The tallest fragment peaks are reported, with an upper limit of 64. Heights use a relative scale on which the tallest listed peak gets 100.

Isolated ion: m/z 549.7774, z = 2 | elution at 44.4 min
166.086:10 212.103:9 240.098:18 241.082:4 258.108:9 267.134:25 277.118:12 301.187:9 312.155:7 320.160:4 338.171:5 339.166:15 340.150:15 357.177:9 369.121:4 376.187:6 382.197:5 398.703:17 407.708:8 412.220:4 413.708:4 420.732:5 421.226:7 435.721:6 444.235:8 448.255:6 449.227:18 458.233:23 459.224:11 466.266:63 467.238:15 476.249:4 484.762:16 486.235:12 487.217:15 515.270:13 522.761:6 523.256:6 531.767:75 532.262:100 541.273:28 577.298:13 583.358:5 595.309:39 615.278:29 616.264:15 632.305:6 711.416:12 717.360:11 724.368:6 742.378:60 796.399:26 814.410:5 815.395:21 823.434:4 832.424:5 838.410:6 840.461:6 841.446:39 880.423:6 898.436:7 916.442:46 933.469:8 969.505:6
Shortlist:
1. QEVFEKATF [near certain, 99%]
Molecular formula: C51H75N11O16; Calculated mass: 1097.5393 Da; Precursor mass error: +0.8 ppm; Share of listed intensity explained: 58%; Bonds covered: 7 of 8; Species: Homo sapiens; Stretches of unproven order: Q1-E2
Explained peaks: 466.266 y_4; 742.378 y_6; 916.442 b_8-NH3; 595.309 y_5; 841.446 y_7; 615.278 b_5-H2O; 267.134 y_2; 458.233 b_8-H2O^2; 815.395 b_7-NH3; 240.098 b_2-H2O; 339.166 b_3-H2O; 487.217 b_4-NH3; 340.150 b_3-NH3; 616.264 b_5-NH3; 467.238 b_8^2; 577.298 y_5-H2O; 486.235 b_4-H2O; 277.118 FE internal; 166.086 y_1; 301.187 KAT internal; 357.177 b_3; 258.108 b_2; 933.469 b_8; 407.708 b_7-H2O^2; 421.226 y_7^2; 376.187 EVF internal; 448.255 y_4-H2O; 724.368 y_6-H2O; 814.410 b_7-H2O; 338.171 y_3; 832.424 b_7; 476.249 FEKA internal; 241.082 b_2-NH3; 412.220 y_7-H2O^2; 320.160 y_3-H2O; 823.434 y_7-H2O

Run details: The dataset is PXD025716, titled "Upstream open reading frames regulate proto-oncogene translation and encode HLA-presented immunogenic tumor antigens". The biological source of the sample is Homo sapiens. Enzyme: none (no digestion step). The spectra were recorded with CID fragmentation.